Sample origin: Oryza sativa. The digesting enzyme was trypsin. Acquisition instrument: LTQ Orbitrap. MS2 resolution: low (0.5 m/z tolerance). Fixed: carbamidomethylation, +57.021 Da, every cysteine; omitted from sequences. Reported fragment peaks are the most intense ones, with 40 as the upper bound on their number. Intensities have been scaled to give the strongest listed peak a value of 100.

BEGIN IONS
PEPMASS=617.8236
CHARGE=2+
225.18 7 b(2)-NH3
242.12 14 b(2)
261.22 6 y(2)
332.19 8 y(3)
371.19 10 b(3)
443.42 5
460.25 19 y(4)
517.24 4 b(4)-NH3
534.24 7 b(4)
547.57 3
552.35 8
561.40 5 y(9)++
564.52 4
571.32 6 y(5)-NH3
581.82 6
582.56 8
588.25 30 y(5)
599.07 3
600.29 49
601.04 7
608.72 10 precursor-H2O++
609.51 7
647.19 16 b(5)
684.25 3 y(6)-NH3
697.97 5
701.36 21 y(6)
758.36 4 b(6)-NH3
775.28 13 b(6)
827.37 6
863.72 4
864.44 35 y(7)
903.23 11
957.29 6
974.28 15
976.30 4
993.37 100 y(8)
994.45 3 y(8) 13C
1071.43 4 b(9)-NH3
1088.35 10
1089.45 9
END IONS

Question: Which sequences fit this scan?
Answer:
  LQEYLQQANK 99%

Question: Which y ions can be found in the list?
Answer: y2, y3, y4, y5, y6, y7, y8 and y9.